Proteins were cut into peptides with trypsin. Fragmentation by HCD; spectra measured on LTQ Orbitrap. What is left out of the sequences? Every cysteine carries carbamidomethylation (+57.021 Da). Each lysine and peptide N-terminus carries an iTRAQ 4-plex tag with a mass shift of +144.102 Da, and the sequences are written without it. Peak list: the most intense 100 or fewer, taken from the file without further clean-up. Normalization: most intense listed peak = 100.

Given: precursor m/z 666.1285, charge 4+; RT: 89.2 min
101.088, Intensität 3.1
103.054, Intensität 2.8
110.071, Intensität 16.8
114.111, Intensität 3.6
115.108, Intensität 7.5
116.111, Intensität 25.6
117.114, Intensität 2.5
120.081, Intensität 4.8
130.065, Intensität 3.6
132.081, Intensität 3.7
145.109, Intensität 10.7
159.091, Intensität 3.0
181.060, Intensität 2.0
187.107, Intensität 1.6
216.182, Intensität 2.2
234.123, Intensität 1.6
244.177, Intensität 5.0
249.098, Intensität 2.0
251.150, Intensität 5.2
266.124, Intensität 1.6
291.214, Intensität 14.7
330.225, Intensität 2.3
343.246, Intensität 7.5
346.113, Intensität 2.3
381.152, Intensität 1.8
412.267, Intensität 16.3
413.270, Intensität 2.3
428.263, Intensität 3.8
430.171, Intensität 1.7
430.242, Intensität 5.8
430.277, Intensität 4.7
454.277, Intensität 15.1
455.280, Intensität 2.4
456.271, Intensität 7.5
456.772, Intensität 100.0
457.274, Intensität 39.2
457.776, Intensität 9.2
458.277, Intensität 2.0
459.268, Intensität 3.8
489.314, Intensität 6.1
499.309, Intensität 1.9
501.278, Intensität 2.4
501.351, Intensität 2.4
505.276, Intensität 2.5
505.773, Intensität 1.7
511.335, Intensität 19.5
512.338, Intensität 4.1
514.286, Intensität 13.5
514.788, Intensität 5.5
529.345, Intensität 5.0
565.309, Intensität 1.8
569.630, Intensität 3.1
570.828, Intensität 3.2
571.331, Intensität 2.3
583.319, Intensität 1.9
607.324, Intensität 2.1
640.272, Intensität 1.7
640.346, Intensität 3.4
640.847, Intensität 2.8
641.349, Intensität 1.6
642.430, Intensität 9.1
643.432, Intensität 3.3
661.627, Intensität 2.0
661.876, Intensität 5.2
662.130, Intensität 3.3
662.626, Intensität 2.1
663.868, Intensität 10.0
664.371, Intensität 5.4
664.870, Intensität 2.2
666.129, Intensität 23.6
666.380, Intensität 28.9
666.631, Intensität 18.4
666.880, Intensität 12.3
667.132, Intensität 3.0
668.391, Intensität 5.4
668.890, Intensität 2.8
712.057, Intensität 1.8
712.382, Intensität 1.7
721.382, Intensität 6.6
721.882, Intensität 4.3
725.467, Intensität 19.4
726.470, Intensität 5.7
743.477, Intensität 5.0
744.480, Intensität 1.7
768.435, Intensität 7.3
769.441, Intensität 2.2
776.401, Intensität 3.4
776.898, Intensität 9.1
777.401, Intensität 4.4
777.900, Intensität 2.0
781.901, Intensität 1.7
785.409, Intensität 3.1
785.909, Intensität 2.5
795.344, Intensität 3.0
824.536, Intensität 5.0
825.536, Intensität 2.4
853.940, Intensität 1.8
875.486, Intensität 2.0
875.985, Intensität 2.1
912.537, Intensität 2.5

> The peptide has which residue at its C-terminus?
K = lysine.

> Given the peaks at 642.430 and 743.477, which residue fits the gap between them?
That is a gap of 101.047, so it matches threonine (T) (residue mass 101.048).

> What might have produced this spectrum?
VVSVLTVLHQDWLN[+0.9840]GKEYK
Match probability: 99%

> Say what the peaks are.
110.07 Imm-H, 114.11 tag reporter, 115.11 tag reporter, 116.11 tag reporter, 117.11 tag reporter, 145.11 tag ion, 159.09 Imm-W, 187.11 internal VS, 216.18 a1, 244.18 b1, 251.15 internal LH, 266.12 internal HQ, 291.21 y1, 330.23 internal GK, 343.25 b2, 381.15 internal HQD, 412.27 b3-H2O, 413.27 b3-H2O isotope, 428.26 y4²⁺, 430.17 internal QDW, 430.28 b3, 454.28 y2, 455.28 y2 isotope, 456.77 y5²⁺, 457.27 y5²⁺ isotope, 457.78 y5²⁺ 2nd isotope, 458.28 y5²⁺ 3rd isotope, 459.27 internal GKE, 501.35 a4, 505.28 y6-H2O²⁺, 505.77 y6-H2O²⁺ isotope, 511.34 b4-H2O, 512.34 b4-H2O isotope, 514.29 y6²⁺, 514.79 y6²⁺ isotope, 529.35 b4, 565.31 y3-H2O, 569.63 y11³⁺, 570.83 y7²⁺, 571.33 y7²⁺ isotope, 583.32 y3, 607.32 y12³⁺, 640.35 y13³⁺, 642.43 b5, 643.43 b5 isotope, 661.63 precursor-H2O⁴⁺, 661.88 precursor-NH3⁴⁺, 662.13 precursor-NH3⁴⁺ isotope, 663.87 y8²⁺, 664.37 y8²⁺ isotope, 664.87 y8²⁺ 2nd isotope, 666.13 precursor⁴⁺, 666.38 precursor⁴⁺ isotope, 666.63 precursor⁴⁺ 2nd isotope, 666.88 precursor⁴⁺ 3rd isotope, 668.39 b11²⁺, 668.89 b11²⁺ isotope, 712.38 y9-H2O²⁺, 721.38 y9²⁺, 721.88 y9²⁺ isotope, 725.47 b6-H2O, 726.47 b6-H2O isotope, 743.48 b6, 744.48 b6 isotope, 776.40 y10-H2O²⁺, 776.90 y10-NH3²⁺, 777.40 y10-NH3²⁺ isotope, 777.90 y10-NH3²⁺ 2nd isotope, 785.41 y10²⁺, 785.91 y10²⁺ isotope, 824.54 b7-H2O, 825.54 b7-H2O isotope, 853.94 y11²⁺, 875.49 b14²⁺, 875.99 b14²⁺ isotope, 912.54 y5

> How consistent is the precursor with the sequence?
m/z (calc) = 666.1299; error = -2.0 ppm.

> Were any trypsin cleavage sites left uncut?
After K16; 1 in total.